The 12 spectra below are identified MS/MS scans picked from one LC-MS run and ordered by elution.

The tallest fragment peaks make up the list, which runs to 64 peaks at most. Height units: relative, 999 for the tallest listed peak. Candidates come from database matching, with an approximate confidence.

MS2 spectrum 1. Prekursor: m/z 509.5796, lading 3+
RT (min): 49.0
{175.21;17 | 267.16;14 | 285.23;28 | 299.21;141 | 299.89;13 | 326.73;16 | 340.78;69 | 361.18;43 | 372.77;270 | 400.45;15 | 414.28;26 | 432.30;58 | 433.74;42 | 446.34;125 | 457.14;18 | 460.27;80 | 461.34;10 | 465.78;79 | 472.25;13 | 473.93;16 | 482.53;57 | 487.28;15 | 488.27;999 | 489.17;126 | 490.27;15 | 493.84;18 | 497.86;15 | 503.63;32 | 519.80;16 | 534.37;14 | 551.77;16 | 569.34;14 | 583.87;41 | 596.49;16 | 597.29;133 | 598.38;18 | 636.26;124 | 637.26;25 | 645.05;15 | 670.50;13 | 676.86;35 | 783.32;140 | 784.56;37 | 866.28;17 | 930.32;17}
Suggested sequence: [TMT6plex]-TEHM[Oxidation]FFQGER, 99%
PTMs: a TMT 6/10/11-plex tag on the N-terminus and oxidation on M4 | Calculated monoisotopic mass: 1525.7187 Da | Matched intensity: 49% | Protein match: Pyruvate, phosphate dikinase (PPDK, A0SNX6) | Position in protein: 557-566 | Species: Paratrimastix pyriformis
Labelled peaks:
372.77	b4++
299.21	b3++
783.32	y6
597.29	b3
489.17	y4
446.34	b5++
636.26	y5
460.27	b2
465.78	y7++
432.30	a2
361.18	y3
583.87	b7++
676.86	b9++
503.63	prec-H2O+++
637.26	y5 isotope
598.38	b3 isotope
490.27	y4 isotope
461.34	b2 isotope

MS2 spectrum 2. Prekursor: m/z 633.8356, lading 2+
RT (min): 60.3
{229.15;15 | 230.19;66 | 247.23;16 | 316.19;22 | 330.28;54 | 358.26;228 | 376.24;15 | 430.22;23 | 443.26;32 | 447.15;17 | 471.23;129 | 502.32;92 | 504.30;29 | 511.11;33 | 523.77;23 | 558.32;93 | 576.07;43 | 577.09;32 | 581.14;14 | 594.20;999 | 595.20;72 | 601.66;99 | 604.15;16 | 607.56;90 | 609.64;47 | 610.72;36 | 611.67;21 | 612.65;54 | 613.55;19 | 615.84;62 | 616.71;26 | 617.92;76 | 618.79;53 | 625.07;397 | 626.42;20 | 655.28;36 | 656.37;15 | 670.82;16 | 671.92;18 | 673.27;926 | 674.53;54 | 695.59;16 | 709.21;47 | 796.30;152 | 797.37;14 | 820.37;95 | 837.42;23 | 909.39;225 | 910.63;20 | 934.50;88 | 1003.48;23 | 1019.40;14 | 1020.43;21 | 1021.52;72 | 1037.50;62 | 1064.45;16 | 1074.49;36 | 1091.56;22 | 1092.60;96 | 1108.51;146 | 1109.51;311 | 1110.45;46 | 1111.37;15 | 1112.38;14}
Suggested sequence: [TMT6plex]-QISDFNSAR, 99%
PTMs: a TMT 6/10/11-plex tag on the N-terminus | Calculated monoisotopic mass: 1265.6567 Da | Matched intensity: 68% | Protein match: Uncharacterized protein (PAPYR_7506, A0ABQ8UGW5) | Position in protein: 122-130 | Species: Paratrimastix pyriformis
Labelled peaks:
594.20	y5
673.27	b4
625.07	prec-H2O++
358.26	b1
909.39	y8
796.30	y7
471.23	b2
1092.60	b8
820.37	b5
558.32	b3
934.50	b6
595.20	y5 isotope
1021.52	b7
330.28	a1
709.21	y6
1074.49	b8-H2O
655.28	b4-H2O
443.26	a2
430.22	y4-NH3
1003.48	b7-H2O
316.19	y3-NH3
797.37	y7 isotope

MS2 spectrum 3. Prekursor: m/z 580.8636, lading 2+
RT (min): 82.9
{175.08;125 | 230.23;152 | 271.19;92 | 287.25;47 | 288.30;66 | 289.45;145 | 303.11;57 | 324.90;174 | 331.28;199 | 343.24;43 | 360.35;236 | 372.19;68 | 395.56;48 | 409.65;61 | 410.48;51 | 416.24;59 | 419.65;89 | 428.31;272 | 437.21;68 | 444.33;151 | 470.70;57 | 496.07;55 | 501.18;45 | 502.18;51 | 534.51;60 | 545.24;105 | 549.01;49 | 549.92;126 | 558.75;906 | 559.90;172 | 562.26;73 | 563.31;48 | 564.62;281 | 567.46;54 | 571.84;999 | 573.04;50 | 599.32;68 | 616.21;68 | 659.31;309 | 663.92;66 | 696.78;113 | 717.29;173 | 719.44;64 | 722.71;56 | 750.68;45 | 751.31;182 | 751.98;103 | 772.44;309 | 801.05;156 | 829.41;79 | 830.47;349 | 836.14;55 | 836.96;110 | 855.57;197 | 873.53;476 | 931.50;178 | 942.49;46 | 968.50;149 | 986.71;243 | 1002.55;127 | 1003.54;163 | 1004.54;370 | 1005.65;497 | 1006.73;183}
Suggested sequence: [TMT6plex]-TITNLTLR, 99%
PTMs: a TMT 6/10/11-plex tag on the N-terminus | Calculated monoisotopic mass: 1159.7128 Da | Matched intensity: 42% | Protein match: YjjI family glycine radical enzyme (PAPYR_3993, A0ABQ8UL40) | Position in protein: 200-207 | Species: Paratrimastix pyriformis
Labelled peaks:
571.84	prec-H2O++
873.53	b6
830.47	y7
659.31	b4
772.44	b5
986.71	b7
331.28	b1
855.57	b6-H2O
717.29	y6
444.33	b2
968.50	b7-H2O
175.08	y1
545.24	b3
271.19	y2-NH3
599.32	y5-NH3
616.21	y5
372.19	y3-NH3
288.30	y2
416.24	a2
303.11	a1
502.18	y4

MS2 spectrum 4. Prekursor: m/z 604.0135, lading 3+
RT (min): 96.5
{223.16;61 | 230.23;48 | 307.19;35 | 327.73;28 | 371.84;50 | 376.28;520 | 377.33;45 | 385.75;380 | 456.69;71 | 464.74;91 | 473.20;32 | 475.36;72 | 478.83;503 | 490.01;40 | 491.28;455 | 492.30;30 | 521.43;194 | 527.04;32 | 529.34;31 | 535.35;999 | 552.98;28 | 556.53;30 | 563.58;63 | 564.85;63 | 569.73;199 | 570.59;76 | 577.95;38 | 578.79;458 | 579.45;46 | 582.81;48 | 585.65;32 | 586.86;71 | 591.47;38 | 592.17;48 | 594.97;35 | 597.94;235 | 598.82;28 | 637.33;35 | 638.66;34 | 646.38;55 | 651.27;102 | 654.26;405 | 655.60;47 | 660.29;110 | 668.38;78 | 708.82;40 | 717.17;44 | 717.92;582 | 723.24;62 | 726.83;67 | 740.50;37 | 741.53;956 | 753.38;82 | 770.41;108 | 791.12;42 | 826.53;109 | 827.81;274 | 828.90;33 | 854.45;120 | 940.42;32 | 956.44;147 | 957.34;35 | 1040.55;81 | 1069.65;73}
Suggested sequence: [TMT6plex]-RLAAEWLSYDK[TMT6plex], 99%
PTMs: a TMT 6/10/11-plex tag on the N-terminus and a TMT 6/10/11-plex tag on K11 | Calculated monoisotopic mass: 1809.0191 Da | Matched intensity: 74% | Protein match: Phosphoglucomutase (PAPYR_2084, A0ABQ8UQT0) | Position in protein: 9-19 | Species: Paratrimastix pyriformis
Labelled peaks:
535.35	b7++
741.53	y4
717.92	b10++
376.28	y1
478.83	b6++
578.79	b8++
491.28	y2
654.26	y3
385.75	b5++
597.94	prec-H2O+++
569.73	b8-H2O++
956.44	b6
854.45	y5
660.29	b9++
770.41	b5
651.27	b9-H2O++
753.38	b5-NH3
1040.55	y6
1069.65	b7
377.33	y1 isotope
637.33	y3-NH3
957.34	b6 isotope
492.30	y2 isotope

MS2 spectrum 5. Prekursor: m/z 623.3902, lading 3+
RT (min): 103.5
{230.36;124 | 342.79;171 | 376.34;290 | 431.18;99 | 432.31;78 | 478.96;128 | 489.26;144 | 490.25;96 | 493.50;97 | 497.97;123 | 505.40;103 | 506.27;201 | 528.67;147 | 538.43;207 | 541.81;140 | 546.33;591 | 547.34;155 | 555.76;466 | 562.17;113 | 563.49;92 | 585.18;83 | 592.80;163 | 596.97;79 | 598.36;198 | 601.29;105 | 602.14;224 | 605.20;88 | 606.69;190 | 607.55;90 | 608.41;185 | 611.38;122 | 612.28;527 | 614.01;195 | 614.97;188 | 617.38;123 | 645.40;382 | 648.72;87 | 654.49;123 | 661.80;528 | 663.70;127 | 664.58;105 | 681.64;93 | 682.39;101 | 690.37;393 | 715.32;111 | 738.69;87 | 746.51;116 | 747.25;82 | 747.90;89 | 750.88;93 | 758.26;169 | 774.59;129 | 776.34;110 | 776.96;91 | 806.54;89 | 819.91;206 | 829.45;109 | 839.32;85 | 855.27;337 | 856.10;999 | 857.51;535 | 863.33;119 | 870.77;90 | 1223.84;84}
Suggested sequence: [TMT6plex]-SGGPRPVMVLVGLK[TMT6plex], 99%
PTMs: a TMT 6/10/11-plex tag on the N-terminus and a TMT 6/10/11-plex tag on K14 | Calculated monoisotopic mass: 1867.1483 Da | Matched intensity: 44% | Protein match: Uncharacterized protein (PAPYR_2420, A0ABQ8UQC5) | Position in protein: 168-181 | Species: Paratrimastix pyriformis
Labelled peaks:
546.33	y3
857.51	y6
661.80	b11++
612.28	b10++
555.76	b9++
690.37	b12++
645.40	y4
376.34	y1
506.27	b8++
342.79	b5++
592.80	y9++
547.34	y3 isotope
489.26	y2
617.38	prec-H2O+++
776.34	y13++
431.18	b3
747.90	y12++
1223.84	b10
747.25	b13++

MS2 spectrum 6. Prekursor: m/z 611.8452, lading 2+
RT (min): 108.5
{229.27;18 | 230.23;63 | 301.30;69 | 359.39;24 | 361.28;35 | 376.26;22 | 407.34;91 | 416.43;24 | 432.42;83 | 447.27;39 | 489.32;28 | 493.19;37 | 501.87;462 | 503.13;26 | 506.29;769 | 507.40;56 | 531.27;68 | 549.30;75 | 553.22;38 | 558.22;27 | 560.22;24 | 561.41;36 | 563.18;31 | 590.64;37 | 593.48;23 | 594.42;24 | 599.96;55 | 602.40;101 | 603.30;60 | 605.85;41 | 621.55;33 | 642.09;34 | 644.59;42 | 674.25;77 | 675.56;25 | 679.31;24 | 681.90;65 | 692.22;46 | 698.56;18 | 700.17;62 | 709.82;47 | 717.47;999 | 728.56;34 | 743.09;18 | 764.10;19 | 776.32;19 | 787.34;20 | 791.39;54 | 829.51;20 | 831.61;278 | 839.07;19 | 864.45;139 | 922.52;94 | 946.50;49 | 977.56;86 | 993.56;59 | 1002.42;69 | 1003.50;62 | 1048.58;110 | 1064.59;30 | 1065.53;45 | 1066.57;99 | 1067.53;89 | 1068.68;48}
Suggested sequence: [TMT6plex]-AMVADFLAR, 99%
PTMs: a TMT 6/10/11-plex tag on the N-terminus | Calculated monoisotopic mass: 1221.6743 Da | Matched intensity: 49% | Protein match: Calcium-binding protein 39 (PAPYR_3009, A0ABQ8UNK6) | Position in protein: 196-204 | Species: Paratrimastix pyriformis
Labelled peaks:
717.47	b5
506.29	y4
864.45	b6
1048.58	b8
602.40	b4
922.52	y8
977.56	b7
432.42	b2
301.30	b1
531.27	b3
507.40	y4 isotope
791.39	y7
489.32	y4-NH3
359.39	y3

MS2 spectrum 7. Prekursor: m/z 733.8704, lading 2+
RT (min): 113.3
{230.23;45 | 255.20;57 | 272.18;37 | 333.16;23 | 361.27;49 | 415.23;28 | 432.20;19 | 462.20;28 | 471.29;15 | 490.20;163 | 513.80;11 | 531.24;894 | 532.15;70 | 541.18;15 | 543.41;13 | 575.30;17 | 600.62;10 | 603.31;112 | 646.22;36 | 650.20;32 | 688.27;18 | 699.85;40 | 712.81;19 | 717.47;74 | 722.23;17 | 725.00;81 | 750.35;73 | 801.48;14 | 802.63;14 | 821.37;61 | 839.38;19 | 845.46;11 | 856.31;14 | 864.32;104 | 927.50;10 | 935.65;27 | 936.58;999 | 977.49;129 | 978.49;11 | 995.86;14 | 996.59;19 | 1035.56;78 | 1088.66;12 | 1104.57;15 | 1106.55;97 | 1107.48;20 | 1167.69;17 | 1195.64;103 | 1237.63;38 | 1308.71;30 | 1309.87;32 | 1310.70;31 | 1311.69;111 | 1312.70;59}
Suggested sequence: [TMT6plex]-MELFADVC[Carbamidomethyl]PR, 99%
PTMs: a TMT 6/10/11-plex tag on the N-terminus and carbamidomethylation on C8 | Calculated monoisotopic mass: 1465.7260 Da | Matched intensity: 82% | Protein match: Peptidyl-prolyl cis-trans isomerase (PAPYR_9188, A0ABQ8UCK2) | Position in protein: 99-108 | Species: Paratrimastix pyriformis
Labelled peaks:
936.58	b6
531.24	y4
490.20	b2
977.49	y8
603.31	b3
864.32	y7
1195.64	b8
1106.55	y9
725.00	prec-H2O++
1035.56	b7
717.47	y6
750.35	b4
532.15	y4 isotope
821.37	b5
255.20	y2-NH3
361.27	b1
272.18	y2
646.22	y5
462.20	a2
415.23	y3-NH3
333.16	a1
1107.48	y9 isotope
432.20	y3
978.49	y8 isotope

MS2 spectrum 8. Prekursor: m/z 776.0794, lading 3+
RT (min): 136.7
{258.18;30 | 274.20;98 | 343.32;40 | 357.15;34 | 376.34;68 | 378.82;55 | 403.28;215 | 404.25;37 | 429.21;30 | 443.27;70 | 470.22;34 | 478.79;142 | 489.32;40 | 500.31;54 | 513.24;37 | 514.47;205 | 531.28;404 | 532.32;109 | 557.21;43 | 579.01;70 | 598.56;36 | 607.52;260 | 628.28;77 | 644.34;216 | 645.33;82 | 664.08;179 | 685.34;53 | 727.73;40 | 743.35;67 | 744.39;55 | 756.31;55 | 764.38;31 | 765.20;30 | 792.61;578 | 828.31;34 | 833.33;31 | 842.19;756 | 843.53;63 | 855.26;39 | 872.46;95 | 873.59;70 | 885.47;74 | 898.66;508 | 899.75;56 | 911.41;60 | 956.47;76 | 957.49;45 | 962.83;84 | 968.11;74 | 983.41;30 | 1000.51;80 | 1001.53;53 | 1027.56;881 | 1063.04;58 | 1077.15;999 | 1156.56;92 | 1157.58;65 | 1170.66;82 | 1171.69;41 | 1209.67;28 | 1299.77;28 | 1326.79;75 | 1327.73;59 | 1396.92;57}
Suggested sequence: [TMT6plex]-GAAAGAGAEAAEGLQEVLQEVR, 99%
PTMs: a TMT 6/10/11-plex tag on the N-terminus | Calculated monoisotopic mass: 2325.2127 Da | Matched intensity: 72% | Protein match: Linear gramicidin synthase subunit C (PAPYR_2616, A0ABQ8UQN4) | Species: Paratrimastix pyriformis
Labelled peaks:
1027.56	b11
842.19	b17++
792.61	b16++
898.66	b18++
531.28	y4
607.52	b13++
644.34	y5
403.28	y3
514.47	b11++
664.08	b14++
478.79	b10++
532.32	y4 isotope
274.20	y2
872.46	y7
1156.56	b12
962.83	b19++
645.33	y5 isotope
1170.66	y10
1000.51	y8
628.28	b6
956.47	b10
1326.79	b14
579.01	b12++
743.35	y6
1157.58	b12 isotope
1327.73	b14 isotope
756.31	b8
500.31	b4
685.34	b7
1001.53	y8 isotope
957.49	b10 isotope
1171.69	y10 isotope
404.25	y3 isotope
513.24	y4-H2O
429.21	b3
1299.77	y11

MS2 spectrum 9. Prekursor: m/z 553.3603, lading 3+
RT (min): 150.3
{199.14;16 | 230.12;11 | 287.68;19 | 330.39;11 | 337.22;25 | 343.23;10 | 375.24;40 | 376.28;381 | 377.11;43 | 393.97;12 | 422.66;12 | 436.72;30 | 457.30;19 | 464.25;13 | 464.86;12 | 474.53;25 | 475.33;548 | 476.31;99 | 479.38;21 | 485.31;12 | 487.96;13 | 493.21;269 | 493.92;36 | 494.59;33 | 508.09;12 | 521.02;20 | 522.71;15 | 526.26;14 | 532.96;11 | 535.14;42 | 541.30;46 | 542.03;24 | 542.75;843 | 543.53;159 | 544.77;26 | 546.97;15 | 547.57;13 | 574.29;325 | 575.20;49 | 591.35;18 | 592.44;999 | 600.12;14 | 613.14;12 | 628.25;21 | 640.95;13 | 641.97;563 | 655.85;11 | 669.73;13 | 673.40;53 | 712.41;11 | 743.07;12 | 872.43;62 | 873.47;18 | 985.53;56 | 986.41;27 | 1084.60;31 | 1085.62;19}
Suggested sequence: [TMT6plex]-LLDGPFLVVVK[TMT6plex], 99%
PTMs: a TMT 6/10/11-plex tag on the N-terminus and a TMT 6/10/11-plex tag on K11 | Calculated monoisotopic mass: 1657.0584 Da | Matched intensity: 85% | Protein match: Phosphatidylinositol phosphate kinase (PAPYR_7422, A0ABQ8UEF2) | Position in protein: 1569-1579 | Species: Paratrimastix pyriformis
Labelled peaks:
592.44	b9++
542.75	b8++
641.97	b10++
475.33	y2
376.28	y1
574.29	y3
493.21	b7++
476.31	y2 isotope
872.43	b6
985.53	b7
673.40	y4
575.20	y3 isotope
377.11	y1 isotope
1084.60	b8
436.72	b6++
986.41	b7 isotope
337.22	y4++
628.25	b4
1085.62	b8 isotope
873.47	b6 isotope

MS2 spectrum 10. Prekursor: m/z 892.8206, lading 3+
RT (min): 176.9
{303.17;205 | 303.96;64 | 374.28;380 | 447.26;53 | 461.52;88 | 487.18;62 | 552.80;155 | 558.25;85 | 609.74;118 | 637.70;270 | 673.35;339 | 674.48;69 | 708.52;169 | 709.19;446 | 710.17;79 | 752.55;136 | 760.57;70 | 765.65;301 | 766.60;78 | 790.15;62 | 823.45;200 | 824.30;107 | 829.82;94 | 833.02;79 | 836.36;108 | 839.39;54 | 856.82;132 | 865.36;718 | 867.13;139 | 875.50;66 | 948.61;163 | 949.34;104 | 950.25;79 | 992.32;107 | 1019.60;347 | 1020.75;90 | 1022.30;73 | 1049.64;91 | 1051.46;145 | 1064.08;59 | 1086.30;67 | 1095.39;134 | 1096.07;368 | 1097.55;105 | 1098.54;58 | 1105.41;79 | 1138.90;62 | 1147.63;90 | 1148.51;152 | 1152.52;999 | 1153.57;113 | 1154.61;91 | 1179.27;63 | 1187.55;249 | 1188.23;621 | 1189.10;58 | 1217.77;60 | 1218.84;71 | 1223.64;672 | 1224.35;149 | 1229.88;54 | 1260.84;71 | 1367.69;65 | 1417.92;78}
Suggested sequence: [TMT6plex]-LM[Oxidation]YVAPALIGAALQAC[Carbamidomethyl]TEALAAGR, 90%
PTMs: a TMT 6/10/11-plex tag on the N-terminus, oxidation on M2 and carbamidomethylation on C16 | Calculated monoisotopic mass: 2675.4342 Da | Matched intensity: 55% | Protein match: Highly reducing polyketide synthase sdnO (PAPYR_8743, A0ABQ8UFG9) | Position in protein: 2355-2378 | Species: Paratrimastix pyriformis
Labelled peaks:
1152.52	b20++
865.36	b15++
1223.64	b22++
709.19	b12++
374.28	y4
1096.07	b19++
1019.60	y10
765.65	b13++
1187.55	b21++
303.17	y3
823.45	b5
948.61	y9
752.55	b4
824.30	b5 isotope
829.82	b14++
1147.63	y11
1020.75	y10 isotope
558.25	y6
1260.84	y12
487.18	y5
1217.77	b9

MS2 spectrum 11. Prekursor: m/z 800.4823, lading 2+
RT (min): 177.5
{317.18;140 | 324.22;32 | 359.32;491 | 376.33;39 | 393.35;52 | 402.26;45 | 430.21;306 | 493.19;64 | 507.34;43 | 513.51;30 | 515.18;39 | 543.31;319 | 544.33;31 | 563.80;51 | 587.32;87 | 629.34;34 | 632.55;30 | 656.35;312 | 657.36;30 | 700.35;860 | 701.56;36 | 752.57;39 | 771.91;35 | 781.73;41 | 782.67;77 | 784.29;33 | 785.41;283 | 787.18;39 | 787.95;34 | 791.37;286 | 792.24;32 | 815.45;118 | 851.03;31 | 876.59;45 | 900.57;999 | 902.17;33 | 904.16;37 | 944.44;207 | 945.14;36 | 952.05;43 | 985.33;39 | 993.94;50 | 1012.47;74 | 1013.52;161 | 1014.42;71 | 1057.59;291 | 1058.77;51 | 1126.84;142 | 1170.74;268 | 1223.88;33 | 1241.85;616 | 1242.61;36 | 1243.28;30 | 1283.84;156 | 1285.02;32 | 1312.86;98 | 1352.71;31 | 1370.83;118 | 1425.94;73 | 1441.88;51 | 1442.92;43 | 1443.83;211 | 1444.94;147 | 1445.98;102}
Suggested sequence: [TMT6plex]-SLLLEDIIDALR, 99%
PTMs: a TMT 6/10/11-plex tag on the N-terminus | Calculated monoisotopic mass: 1598.9446 Da | Matched intensity: 77% | Protein match: Scavenger mRNA decapping enzyme (PAPYR_3683, A0ABQ8UPB1) | Position in protein: 283-294 | Species: Paratrimastix pyriformis
Labelled peaks:
900.57	b6
700.35	y6
1241.85	b9
359.32	y3
543.31	b3
656.35	b4
430.21	b2
1057.59	y9
791.37	prec-H2O++
785.41	b5
1170.74	y10
944.44	y8
1013.52	b7
1283.84	y11
1126.84	b8
317.18	b1
815.45	y7
1312.86	b10
587.32	y5
1425.94	b11
1014.42	b7 isotope
1058.77	y9 isotope
402.26	a2
1285.02	y11 isotope
544.33	b3 isotope
657.36	b4 isotope

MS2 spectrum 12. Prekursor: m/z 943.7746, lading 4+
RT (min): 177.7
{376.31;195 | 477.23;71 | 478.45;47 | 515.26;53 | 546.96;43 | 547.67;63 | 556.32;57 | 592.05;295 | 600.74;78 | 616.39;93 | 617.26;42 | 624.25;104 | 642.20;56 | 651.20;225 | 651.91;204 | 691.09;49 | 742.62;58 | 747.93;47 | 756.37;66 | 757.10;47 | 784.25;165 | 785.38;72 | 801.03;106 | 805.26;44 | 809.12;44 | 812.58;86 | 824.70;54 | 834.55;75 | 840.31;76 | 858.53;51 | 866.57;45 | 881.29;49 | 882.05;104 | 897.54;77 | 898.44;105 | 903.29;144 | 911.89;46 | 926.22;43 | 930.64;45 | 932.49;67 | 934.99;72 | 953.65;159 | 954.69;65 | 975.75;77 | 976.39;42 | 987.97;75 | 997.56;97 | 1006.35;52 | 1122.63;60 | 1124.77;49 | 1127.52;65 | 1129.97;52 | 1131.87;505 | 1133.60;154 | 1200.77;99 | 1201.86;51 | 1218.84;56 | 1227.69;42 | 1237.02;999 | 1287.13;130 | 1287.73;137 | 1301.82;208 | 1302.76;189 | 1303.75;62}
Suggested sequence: [TMT6plex]-ATITPVESTATPLPTISTPPAAAVMQVLC[Carbamidomethyl]FTK[TMT6plex], 90%
PTMs: a TMT 6/10/11-plex tag on the N-terminus, carbamidomethylation on C29 and a TMT 6/10/11-plex tag on K32 | Calculated monoisotopic mass: 3771.0608 Da | Matched intensity: 28% | Protein match: ATP-dependent RNA helicase DDX51 (PAPYR_6719, A0ABQ8UEL2) | Position in protein: 337-368 | Species: Paratrimastix pyriformis
Labelled peaks:
1301.82	b11
376.31	y1
1302.76	b11 isotope
784.25	y4
903.29	b16-H2O++
1287.13	y22++
624.25	y3
1200.77	b10
616.39	b4
812.58	b6
897.54	y5
975.75	y16++
785.38	y4 isotope
477.23	y2
515.26	b3
1201.86	b10 isotope
1124.77	y7
617.26	b4 isotope

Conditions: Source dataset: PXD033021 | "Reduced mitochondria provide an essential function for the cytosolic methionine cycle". Organism of origin: Paratrimastix pyriformis. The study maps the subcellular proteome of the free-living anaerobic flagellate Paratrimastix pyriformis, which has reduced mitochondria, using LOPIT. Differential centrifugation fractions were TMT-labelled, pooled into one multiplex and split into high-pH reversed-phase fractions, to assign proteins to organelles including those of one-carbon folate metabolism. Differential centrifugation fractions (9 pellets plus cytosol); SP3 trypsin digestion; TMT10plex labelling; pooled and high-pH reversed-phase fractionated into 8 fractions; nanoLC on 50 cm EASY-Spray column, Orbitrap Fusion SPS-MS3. The sample: material: cells; tmt channels: differential centrifugation subcellular fractions (LOPIT). The digest was prepared with trypsin. Instrument = Orbitrap Fusion; fragmentation = CID. Fragment masses are of low resolution, good to about 0.5 m/z.